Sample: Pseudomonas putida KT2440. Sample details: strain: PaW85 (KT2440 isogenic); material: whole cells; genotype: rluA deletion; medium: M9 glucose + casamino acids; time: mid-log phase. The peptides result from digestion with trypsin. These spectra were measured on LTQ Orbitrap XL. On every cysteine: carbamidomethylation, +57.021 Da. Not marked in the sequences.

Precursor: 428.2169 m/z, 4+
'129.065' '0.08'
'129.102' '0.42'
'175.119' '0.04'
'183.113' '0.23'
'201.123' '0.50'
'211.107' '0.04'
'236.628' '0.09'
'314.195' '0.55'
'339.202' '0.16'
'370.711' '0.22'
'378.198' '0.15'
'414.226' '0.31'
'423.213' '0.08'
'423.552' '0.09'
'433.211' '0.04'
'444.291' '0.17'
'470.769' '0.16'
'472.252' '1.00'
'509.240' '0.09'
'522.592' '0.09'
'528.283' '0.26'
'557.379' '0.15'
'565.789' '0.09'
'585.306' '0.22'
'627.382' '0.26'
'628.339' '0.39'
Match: AGQSVHLFDKGHGSGGR - 90%
Precursor error: -0.5 ppm
Share of listed intensity explained: 10%
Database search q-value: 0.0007
From protein: Renalase (PP_0742, Q88PV6)
Neutral mass: 1708.838 Da
Stretches of unproven order: A1-G2, Q3-V5, F8-D9, K10-H12, G13-G16
Annotation: 175.119 (y1+); 433.211 (y5+); 378.198 (y8++); 509.240 (y10++); 565.789 (y11++); 423.213 (y12+++); 129.065 (b2+)